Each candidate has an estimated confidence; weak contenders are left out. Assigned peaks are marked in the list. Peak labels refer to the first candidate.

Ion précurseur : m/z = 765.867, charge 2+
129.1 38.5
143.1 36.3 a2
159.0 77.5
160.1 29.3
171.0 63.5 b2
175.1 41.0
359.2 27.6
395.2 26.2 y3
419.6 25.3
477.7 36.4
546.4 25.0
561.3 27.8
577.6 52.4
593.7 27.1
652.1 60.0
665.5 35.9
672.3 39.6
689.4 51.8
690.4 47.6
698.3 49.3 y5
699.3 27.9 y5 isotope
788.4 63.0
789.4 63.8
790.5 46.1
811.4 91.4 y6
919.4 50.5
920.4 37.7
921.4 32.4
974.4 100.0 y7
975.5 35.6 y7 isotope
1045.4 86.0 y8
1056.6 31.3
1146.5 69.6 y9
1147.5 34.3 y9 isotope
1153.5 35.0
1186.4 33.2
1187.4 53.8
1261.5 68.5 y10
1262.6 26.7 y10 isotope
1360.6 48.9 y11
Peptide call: VAVDTAYLC(pam)EYRG [75%]

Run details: Enzyme: trypsin. Mass spectrometer Orbitrap Fusion, fragmentation HCD. Fragment m/z values are accurate only to about 0.5.